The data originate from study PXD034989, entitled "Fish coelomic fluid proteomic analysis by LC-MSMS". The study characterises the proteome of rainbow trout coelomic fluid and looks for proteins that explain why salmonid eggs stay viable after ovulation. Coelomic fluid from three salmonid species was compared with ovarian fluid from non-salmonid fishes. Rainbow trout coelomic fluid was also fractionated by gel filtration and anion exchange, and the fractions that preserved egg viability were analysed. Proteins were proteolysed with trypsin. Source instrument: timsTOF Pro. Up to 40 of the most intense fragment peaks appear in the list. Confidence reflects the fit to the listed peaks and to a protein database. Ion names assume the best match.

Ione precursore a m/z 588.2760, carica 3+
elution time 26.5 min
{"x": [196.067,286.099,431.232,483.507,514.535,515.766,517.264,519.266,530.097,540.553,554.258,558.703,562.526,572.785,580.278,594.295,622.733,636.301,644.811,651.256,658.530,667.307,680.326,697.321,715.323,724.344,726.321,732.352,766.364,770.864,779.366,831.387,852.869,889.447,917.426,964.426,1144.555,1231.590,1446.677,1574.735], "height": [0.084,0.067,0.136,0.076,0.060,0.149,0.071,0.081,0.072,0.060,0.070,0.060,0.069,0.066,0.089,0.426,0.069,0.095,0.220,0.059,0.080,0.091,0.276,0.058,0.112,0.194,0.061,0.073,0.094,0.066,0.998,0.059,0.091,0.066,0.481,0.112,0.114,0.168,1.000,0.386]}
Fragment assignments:
m/z 431.232: y3 +QQR
m/z 594.295: y4 +Y
m/z 917.426: y6 +HW
m/z 515.766: y7^2 +L
m/z 1144.555: y8 +N
m/z 572.785: y8^2
m/z 1231.590: y9 +S
m/z 644.811: y10^2 +G
m/z 680.326: y11^2 +A
m/z 1446.677: y12 +S
m/z 1574.735: y13 +Q
m/z 831.387: y14^2 +S
m/z 636.301: y10-NH3^2
m/z 715.323: y12-NH3^2
m/z 779.366: y13-NH3^2
Top candidate: TSQSAGSNLHWYQQR
Conf.: 99%
Also possible: none
Modified residues: none; Share of listed intensity explained: 70%; Backbone bonds with an ion: 11 of 14; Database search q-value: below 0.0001; Measured neutral mass: 1761.806 Da; Order taken from the database: H10-W11, Q13-R15